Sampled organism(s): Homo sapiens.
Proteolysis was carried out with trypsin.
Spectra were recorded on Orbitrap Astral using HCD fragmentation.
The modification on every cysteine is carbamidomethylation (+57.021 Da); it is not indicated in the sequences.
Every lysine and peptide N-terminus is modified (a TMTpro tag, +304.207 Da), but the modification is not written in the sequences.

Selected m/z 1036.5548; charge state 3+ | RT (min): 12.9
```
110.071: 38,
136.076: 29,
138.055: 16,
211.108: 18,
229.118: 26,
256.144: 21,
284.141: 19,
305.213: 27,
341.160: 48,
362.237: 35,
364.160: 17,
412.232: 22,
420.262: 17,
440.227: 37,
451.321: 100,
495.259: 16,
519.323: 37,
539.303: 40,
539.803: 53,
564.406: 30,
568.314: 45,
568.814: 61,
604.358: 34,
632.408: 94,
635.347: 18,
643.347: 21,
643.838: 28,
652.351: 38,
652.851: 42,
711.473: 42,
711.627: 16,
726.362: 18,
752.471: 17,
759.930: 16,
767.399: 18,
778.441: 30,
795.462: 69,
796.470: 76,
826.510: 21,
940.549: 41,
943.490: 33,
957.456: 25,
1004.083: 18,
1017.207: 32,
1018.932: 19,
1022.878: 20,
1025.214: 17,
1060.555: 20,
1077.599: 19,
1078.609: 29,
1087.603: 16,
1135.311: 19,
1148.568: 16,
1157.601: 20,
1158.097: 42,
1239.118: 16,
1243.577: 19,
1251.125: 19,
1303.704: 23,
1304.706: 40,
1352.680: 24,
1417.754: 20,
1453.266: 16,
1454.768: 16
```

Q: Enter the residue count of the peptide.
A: It has 21 residues.

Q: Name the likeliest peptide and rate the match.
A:
  GR[Deamidated]LYPWGVVEVENPEHNDFLK	0.90

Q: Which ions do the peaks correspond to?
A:
mz,ion
110.07,immonium H
136.08,immonium Y
211.11,int. VE-18
229.12,int. VE
256.14,int. PW-28
284.14,int. PW
305.21,cleaved tag
341.16,int. PWG
362.24,b1
364.16,int. PEH
440.23,int. PWGV
451.32,y1
519.32,b2
539.30,y6^2
539.80,b6^2
564.41,y2
568.31,b7^2
568.81,b7^2 iso1
632.41,b3
643.35,y8-18^2
643.84,y8-17^2
652.35,y8^2
652.85,y8^2 iso1
711.47,y3
778.44,b4-17
795.46,b4
826.51,y4
940.55,y5
1060.56,y6-17
1077.60,y6
1078.61,b6
1148.57,y17-17^2
1303.70,y8
1417.75,y9

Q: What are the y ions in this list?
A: y1, y2, y3, y4, y5, y6, y8 and y9.